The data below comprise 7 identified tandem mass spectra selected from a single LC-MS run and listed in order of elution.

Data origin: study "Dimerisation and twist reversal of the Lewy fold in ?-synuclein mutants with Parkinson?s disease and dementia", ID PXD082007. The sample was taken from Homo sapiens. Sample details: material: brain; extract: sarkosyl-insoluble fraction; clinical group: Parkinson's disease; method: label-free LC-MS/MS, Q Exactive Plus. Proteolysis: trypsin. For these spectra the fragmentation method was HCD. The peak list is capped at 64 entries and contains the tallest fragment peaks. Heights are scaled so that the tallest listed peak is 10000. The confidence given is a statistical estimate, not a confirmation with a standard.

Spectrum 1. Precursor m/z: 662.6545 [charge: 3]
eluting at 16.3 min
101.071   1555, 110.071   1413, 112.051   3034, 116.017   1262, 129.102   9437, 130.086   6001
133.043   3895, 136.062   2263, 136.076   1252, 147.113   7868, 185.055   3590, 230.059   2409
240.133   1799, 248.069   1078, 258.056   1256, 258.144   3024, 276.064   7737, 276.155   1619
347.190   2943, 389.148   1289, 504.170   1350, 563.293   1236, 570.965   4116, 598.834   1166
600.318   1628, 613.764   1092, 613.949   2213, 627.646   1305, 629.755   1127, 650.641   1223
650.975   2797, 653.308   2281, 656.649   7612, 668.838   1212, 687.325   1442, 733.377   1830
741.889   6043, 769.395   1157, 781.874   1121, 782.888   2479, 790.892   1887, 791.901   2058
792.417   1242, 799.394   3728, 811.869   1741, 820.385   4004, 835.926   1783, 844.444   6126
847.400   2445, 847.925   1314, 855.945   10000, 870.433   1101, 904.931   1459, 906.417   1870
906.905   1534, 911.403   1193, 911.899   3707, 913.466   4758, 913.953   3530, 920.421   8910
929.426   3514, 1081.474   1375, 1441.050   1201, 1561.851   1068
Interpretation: C(+57.02)DLDTQRQVTRHEAEK
P(correct): 0.99
Fragment assignments:
101.071   1555 (immonium Q), 110.071   1413 (immonium H), 112.051   3034 (?), 116.017   1262 (?), 129.102   9437 (y_1-H2O+), 130.086   6001 (y_1-NH3+)
133.043   3895 (a_1+), 136.062   2263 (?), 136.076   1252 (?), 147.113   7868 (y_1+), 185.055   3590 (?), 230.059   2409 (?)
240.133   1799 (?), 248.069   1078 (a_2+), 258.056   1256 (b_2-H2O+), 258.144   3024 (y_2-H2O+), 276.064   7737 (b_2+), 276.155   1619 (y_2+)
347.190   2943 (y_3+), 389.148   1289 (b_3+), 504.170   1350 (b_4+), 563.293   1236 (?), 570.965   4116 (y_14+++), 598.834   1166 (?)
600.318   1628 (?), 613.764   1092 (?), 613.949   2213 (?), 627.646   1305 (?), 629.755   1127 (?), 650.641   1223 (?)
650.975   2797 (?), 653.308   2281 (?), 656.649   7612 (precursor-H2O+++), 668.838   1212 (?), 687.325   1442 (b_11++), 733.377   1830 (y_12-NH3++)
741.889   6043 (y_12++), 769.395   1157 (y_6+), 781.874   1121 (?), 782.888   2479 (?), 790.892   1887 (y_13-NH3++), 791.901   2058 (?)
792.417   1242 (?), 799.394   3728 (y_13++), 811.869   1741 (b_13-NH3++), 820.385   4004 (b_13++), 835.926   1783 (?), 844.444   6126 (?)
847.400   2445 (b_14-NH3++), 847.925   1314 (?), 855.945   10000 (y_14++), 870.433   1101 (y_7+), 904.931   1459 (y_15-NH3++), 906.417   1870 (?)
906.905   1534 (?), 911.403   1193 (b_15-H2O++), 911.899   3707 (b_15-NH3++), 913.466   4758 (y_15++), 913.953   3530 (?), 920.421   8910 (b_15++)
929.426   3514 (?), 1081.474   1375 (?), 1441.050   1201 (?), 1561.851   1068 (?)

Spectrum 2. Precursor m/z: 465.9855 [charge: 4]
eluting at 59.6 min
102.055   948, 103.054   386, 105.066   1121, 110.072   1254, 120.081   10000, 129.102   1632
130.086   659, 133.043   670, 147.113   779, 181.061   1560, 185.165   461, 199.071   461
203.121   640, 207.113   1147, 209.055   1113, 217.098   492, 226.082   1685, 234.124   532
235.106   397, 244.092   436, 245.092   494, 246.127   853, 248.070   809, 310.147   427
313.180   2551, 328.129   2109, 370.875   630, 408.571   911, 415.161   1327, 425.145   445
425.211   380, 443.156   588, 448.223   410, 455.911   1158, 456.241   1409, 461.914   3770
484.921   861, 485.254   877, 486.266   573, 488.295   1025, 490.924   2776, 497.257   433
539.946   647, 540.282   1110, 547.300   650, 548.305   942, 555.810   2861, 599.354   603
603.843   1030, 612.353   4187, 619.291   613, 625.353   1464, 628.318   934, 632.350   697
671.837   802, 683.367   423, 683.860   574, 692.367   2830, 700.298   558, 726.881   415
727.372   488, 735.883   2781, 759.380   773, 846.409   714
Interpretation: ENFSC(+57.02)LTRLDHNRAK
P(correct): 0.99
Fragment assignments:
102.055   948 (a_1+), 103.054   386 (?), 105.066   1121 (?), 110.072   1254 (immonium H), 120.081   10000 (immonium F), 129.102   1632 (y_1-H2O+)
130.086   659 (y_1-NH3+), 133.043   670 (immonium C(cam)), 147.113   779 (y_1+), 181.061   1560 (?), 185.165   461 (?), 199.071   461 (?)
203.121   640 (?), 207.113   1147 (int FS-CO), 209.055   1113 (?), 217.098   492 (int FS-H2O), 226.082   1685 (b_2-H2O+), 234.124   532 (?)
235.106   397 (int FS), 244.092   436 (b_2+), 245.092   494 (?), 246.127   853 (?), 248.070   809 (int SC(+57.02)), 310.147   427 (?)
313.180   2551 (y_5++), 328.129   2109 (?), 370.875   630 (y_9+++), 408.571   911 (y_10+++), 415.161   1327 (?), 425.145   445 (?)
425.211   380 (?), 443.156   588 (?), 448.223   410 (?), 455.911   1158 (?), 456.241   1409 (?), 461.914   3770 (y_11+++)
484.921   861 (?), 485.254   877 (?), 486.266   573 (int TRLD), 488.295   1025 (y_4+), 490.924   2776 (y_12+++), 497.257   433 (?)
539.946   647 (y_13+++), 540.282   1110 (y_13+++ M+1), 547.300   650 (y_9-NH3++), 548.305   942 (?), 555.810   2861 (y_9++), 599.354   603 (?)
603.843   1030 (y_10-NH3++), 612.353   4187 (y_10++), 619.291   613 (?), 625.353   1464 (y_5+), 628.318   934 (?), 632.350   697 (?)
671.837   802 (?), 683.367   423 (y_11-H2O++), 683.860   574 (y_11-NH3++), 692.367   2830 (y_11++), 700.298   558 (?), 726.881   415 (y_12-H2O++)
727.372   488 (y_12-NH3++), 735.883   2781 (y_12++), 759.380   773 (?), 846.409   714 (?)

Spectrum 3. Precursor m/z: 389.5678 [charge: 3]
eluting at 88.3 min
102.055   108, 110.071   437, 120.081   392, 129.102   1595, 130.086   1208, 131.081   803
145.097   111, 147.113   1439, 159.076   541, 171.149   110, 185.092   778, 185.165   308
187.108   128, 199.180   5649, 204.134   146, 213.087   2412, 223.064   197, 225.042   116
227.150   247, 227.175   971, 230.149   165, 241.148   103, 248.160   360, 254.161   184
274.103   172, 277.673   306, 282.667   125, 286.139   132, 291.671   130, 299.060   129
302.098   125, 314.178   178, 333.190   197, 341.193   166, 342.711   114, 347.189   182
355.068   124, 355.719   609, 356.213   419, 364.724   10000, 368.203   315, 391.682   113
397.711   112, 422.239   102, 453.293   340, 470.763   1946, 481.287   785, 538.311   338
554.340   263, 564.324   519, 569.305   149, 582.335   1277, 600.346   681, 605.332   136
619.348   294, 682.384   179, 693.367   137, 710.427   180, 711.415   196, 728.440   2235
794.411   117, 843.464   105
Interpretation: LIPDPRNLTK
P(correct): 0.99
Fragment assignments:
102.055   108 (?), 110.071   437 (?), 120.081   392 (?), 129.102   1595 (y_1-H2O+), 130.086   1208 (y_1-NH3+), 131.081   803 (?)
145.097   111 (?), 147.113   1439 (y_1+), 159.076   541 (?), 171.149   110 (?), 185.092   778 (int PD-CO), 185.165   308 (?)
187.108   128 (?), 199.180   5649 (a_2+), 204.134   146 (?), 213.087   2412 (int PD), 223.064   197 (?), 225.042   116 (?)
227.150   247 (?), 227.175   971 (b_2+), 230.149   165 (y_2-H2O+), 241.148   103 (?), 248.160   360 (y_2+), 254.161   184 (int PR)
274.103   172 (?), 277.673   306 (?), 282.667   125 (?), 286.139   132 (?), 291.671   130 (?), 299.060   129 (?)
302.098   125 (?), 314.178   178 (y_8+++), 333.190   197 (?), 341.193   166 (?), 342.711   114 (?), 347.189   182 (?)
355.068   124 (?), 355.719   609 (y_6-H2O++), 356.213   419 (y_6-NH3++), 364.724   10000 (y_6++), 368.203   315 (int PRN), 391.682   113 (?)
397.711   112 (?), 422.239   102 (y_7++), 453.293   340 (?), 470.763   1946 (y_8++), 481.287   785 (int PRNL), 538.311   338 (?)
554.340   263 (?), 564.324   519 (?), 569.305   149 (?), 582.335   1277 (int PRNLT), 600.346   681 (?), 605.332   136 (?)
619.348   294 (?), 682.384   179 (?), 693.367   137 (int PDPRNL), 710.427   180 (y_6-H2O+), 711.415   196 (y_6-NH3+), 728.440   2235 (y_6+)
794.411   117 (?), 843.464   105 (y_7+)

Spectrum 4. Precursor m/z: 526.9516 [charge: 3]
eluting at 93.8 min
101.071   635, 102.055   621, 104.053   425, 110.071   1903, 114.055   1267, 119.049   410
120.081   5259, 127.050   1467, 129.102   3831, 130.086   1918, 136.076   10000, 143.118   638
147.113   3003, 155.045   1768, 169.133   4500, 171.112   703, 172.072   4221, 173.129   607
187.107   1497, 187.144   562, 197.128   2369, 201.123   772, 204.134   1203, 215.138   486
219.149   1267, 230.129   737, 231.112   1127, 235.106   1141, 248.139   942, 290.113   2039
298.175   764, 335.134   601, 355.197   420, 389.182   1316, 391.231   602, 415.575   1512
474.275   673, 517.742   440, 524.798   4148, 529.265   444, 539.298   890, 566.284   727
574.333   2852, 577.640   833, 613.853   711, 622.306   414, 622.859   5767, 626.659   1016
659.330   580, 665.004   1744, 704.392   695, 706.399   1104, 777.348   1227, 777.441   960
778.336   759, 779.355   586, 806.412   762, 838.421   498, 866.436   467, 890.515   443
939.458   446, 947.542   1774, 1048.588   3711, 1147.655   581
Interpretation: GNYPVTGLAFRQAGK
P(correct): 0.99
Fragment assignments:
101.071   635 (immonium Q), 102.055   621 (?), 104.053   425 (?), 110.071   1903 (?), 114.055   1267 (?), 119.049   410 (?)
120.081   5259 (immonium F), 127.050   1467 (?), 129.102   3831 (y_1-H2O+), 130.086   1918 (y_1-NH3+), 136.076   10000 (immonium Y), 143.118   638 (int GL-CO)
147.113   3003 (y_1+), 155.045   1768 (b_2-NH3+), 169.133   4500 (int PV-CO), 171.112   703 (int GL), 172.072   4221 (b_2+), 173.129   607 (int VT-CO)
187.107   1497 (y_2-NH3+), 187.144   562 (?), 197.128   2369 (int PV), 201.123   772 (int VT), 204.134   1203 (y_2+), 215.138   486 (?)
219.149   1267 (?), 230.129   737 (?), 231.112   1127 (?), 235.106   1141 (?), 248.139   942 (?), 290.113   2039 (?)
298.175   764 (int PVT), 335.134   601 (b_3+), 355.197   420 (int PVTG), 389.182   1316 (?), 391.231   602 (?), 415.575   1512 (y_12+++)
474.275   673 (y_9++), 517.742   440 (?), 524.798   4148 (y_10++), 529.265   444 (?), 539.298   890 (?), 566.284   727 (?)
574.333   2852 (y_11++), 577.640   833 (?), 613.853   711 (y_12-H2O++), 622.306   414 (?), 622.859   5767 (y_12++), 626.659   1016 (?)
659.330   580 (?), 665.004   1744 (?), 704.392   695 (y_13++), 706.399   1104 (y_6+), 777.348   1227 (?), 777.441   960 (y_7+)
778.336   759 (?), 779.355   586 (?), 806.412   762 (?), 838.421   498 (?), 866.436   467 (?), 890.515   443 (y_8+)
939.458   446 (?), 947.542   1774 (y_9+), 1048.588   3711 (y_10+), 1147.655   581 (y_11+)

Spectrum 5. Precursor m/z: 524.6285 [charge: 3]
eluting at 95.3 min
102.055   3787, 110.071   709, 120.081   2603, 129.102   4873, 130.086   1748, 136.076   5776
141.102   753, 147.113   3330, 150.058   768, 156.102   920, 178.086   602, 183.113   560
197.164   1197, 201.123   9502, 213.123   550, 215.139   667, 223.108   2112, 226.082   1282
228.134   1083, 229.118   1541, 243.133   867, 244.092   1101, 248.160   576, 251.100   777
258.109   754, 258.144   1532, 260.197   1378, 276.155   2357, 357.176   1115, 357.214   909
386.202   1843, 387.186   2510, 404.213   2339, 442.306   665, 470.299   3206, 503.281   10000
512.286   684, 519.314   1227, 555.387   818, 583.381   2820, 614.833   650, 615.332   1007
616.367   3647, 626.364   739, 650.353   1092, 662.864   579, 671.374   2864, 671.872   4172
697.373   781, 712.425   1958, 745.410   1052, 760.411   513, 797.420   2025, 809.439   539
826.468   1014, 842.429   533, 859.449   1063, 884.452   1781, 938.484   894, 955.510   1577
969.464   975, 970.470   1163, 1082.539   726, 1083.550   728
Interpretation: KVEILENEIVQEK at M+1
P(correct): 0.90
Fragment assignments:
102.055   3787 (immonium E), 110.071   709 (?), 120.081   2603 (?), 129.102   4873 (y_1-H2O+), 130.086   1748 (y_1-NH3+), 136.076   5776 (?)
141.102   753 (?), 147.113   3330 (y_1+), 150.058   768 (?), 156.102   920 (?), 178.086   602 (?), 183.113   560 (?)
197.164   1197 (?), 201.123   9502 (int VE-CO), 213.123   550 (?), 215.139   667 (int EI-CO), 223.108   2112 (?), 226.082   1282 (int EN-H2O)
228.134   1083 (int VQ), 229.118   1541 (int VE), 243.133   867 (int EI), 244.092   1101 (int EN), 248.160   576 (?), 251.100   777 (?)
258.109   754 (int QE), 258.144   1532 (y_2-H2O+), 260.197   1378 (?), 276.155   2357 (y_2+), 357.176   1115 (int LEN), 357.214   909 (b_3+)
386.202   1843 (y_3-H2O+), 387.186   2510 (y_3-NH3+), 404.213   2339 (y_3+), 442.306   665 (a_4+), 470.299   3206 (b_4+), 503.281   10000 (y_4+)
512.286   684 (?), 519.314   1227 (?), 555.387   818 (a_5+), 583.381   2820 (b_5+), 614.833   650 (?), 615.332   1007 (?)
616.367   3647 (y_5+), 626.364   739 (?), 650.353   1092 (?), 662.864   579 (?), 671.374   2864 (?), 671.872   4172 (?)
697.373   781 (?), 712.425   1958 (b_6+), 745.410   1052 (y_6+), 760.411   513 (?), 797.420   2025 (?), 809.439   539 (b_7-NH3+)
826.468   1014 (b_7+), 842.429   533 (y_7-NH3+), 859.449   1063 (y_7+), 884.452   1781 (?), 938.484   894 (b_8-NH3+), 955.510   1577 (b_8+)
969.464   975 (?), 970.470   1163 (?), 1082.539   726 (?), 1083.550   728 (?)

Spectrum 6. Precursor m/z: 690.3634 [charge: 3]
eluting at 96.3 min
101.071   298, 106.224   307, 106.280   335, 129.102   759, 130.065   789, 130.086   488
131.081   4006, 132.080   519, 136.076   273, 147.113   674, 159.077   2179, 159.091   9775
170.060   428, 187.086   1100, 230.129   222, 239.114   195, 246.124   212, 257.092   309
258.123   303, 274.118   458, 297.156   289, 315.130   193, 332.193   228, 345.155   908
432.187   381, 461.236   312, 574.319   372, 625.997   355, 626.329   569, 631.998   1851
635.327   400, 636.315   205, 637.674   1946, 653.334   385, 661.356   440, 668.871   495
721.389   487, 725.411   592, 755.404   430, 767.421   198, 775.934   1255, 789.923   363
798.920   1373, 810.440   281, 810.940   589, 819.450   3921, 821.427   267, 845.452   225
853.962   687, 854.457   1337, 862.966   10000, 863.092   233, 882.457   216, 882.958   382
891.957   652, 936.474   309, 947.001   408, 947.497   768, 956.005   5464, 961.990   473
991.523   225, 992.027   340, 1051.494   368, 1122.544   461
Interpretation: SAWSSTLTVSRAREVYQK
P(correct): 0.90
Fragment assignments:
101.071   298 (immonium Q), 106.224   307 (?), 106.280   335 (?), 129.102   759 (y_1-H2O+), 130.065   789 (?), 130.086   488 (y_1-NH3+)
131.081   4006 (a_2+), 132.080   519 (?), 136.076   273 (immonium Y), 147.113   674 (y_1+), 159.077   2179 (b_2+), 159.091   9775 (immonium W)
170.060   428 (?), 187.086   1100 (?), 230.129   222 (int AW-CO), 239.114   195 (?), 246.124   212 (int WS-CO), 257.092   309 (?)
258.123   303 (int AW), 274.118   458 (int WS), 297.156   289 (?), 315.130   193 (?), 332.193   228 (?), 345.155   908 (b_3+)
432.187   381 (b_4+), 461.236   312 (?), 574.319   372 (?), 625.997   355 (?), 626.329   569 (?), 631.998   1851 (?)
635.327   400 (?), 636.315   205 (?), 637.674   1946 (y_16+++), 653.334   385 (?), 661.356   440 (y_17+++), 668.871   495 (y_11++)
721.389   487 (?), 725.411   592 (y_12++), 755.404   430 (?), 767.421   198 (y_13-NH3++), 775.934   1255 (y_13++), 789.923   363 (?)
798.920   1373 (?), 810.440   281 (y_14-H2O++), 810.940   589 (y_14-NH3++), 819.450   3921 (y_14++), 821.427   267 (?), 845.452   225 (?)
853.962   687 (y_15-H2O++), 854.457   1337 (y_15-NH3++), 862.966   10000 (y_15++), 863.092   233 (?), 882.457   216 (?), 882.958   382 (?)
891.957   652 (?), 936.474   309 (?), 947.001   408 (y_16-H2O++), 947.497   768 (y_16-NH3++), 956.005   5464 (y_16++), 961.990   473 (b_17++)
991.523   225 (y_17++), 992.027   340 (y_17++ M+1), 1051.494   368 (?), 1122.544   461 (?)

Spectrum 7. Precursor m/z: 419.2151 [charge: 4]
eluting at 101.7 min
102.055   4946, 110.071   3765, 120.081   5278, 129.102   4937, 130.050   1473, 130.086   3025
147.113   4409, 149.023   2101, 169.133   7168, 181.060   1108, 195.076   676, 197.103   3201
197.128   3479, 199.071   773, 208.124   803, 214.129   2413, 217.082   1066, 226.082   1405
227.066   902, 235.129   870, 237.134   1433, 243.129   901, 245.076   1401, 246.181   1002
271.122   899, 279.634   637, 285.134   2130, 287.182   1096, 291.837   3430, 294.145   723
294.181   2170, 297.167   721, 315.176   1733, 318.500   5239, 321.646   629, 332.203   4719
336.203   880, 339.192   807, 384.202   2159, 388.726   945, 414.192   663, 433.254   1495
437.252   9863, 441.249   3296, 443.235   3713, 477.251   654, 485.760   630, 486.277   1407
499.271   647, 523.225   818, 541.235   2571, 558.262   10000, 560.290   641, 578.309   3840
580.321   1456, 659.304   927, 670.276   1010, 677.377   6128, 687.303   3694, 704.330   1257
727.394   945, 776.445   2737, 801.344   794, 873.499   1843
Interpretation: TTQTSNAPDVNDAIVK
P(correct): 0.90
Fragment assignments:
102.055   4946 (?), 110.071   3765 (?), 120.081   5278 (?), 129.102   4937 (y_1-H2O+), 130.050   1473 (?), 130.086   3025 (y_1-NH3+)
147.113   4409 (y_1+), 149.023   2101 (?), 169.133   7168 (?), 181.060   1108 (?), 195.076   676 (?), 197.103   3201 (?)
197.128   3479 (?), 199.071   773 (?), 208.124   803 (?), 214.129   2413 (?), 217.082   1066 (?), 226.082   1405 (?)
227.066   902 (?), 235.129   870 (?), 237.134   1433 (?), 243.129   901 (?), 245.076   1401 (?), 246.181   1002 (y_2+)
271.122   899 (?), 279.634   637 (?), 285.134   2130 (?), 287.182   1096 (?), 291.837   3430 (?), 294.145   723 (?)
294.181   2170 (?), 297.167   721 (?), 315.176   1733 (?), 318.500   5239 (?), 321.646   629 (?), 332.203   4719 (?)
336.203   880 (?), 339.192   807 (?), 384.202   2159 (?), 388.726   945 (?), 414.192   663 (b_4-H2O+), 433.254   1495 (?)
437.252   9863 (?), 441.249   3296 (?), 443.235   3713 (?), 477.251   654 (y_9-NH3++), 485.760   630 (y_9++), 486.277   1407 (?)
499.271   647 (?), 523.225   818 (?), 541.235   2571 (?), 558.262   10000 (?), 560.290   641 (?), 578.309   3840 (y_11++)
580.321   1456 (?), 659.304   927 (?), 670.276   1010 (?), 677.377   6128 (?), 687.303   3694 (b_7-NH3+), 704.330   1257 (b_7+)
727.394   945 (?), 776.445   2737 (?), 801.344   794 (?), 873.499   1843 (?)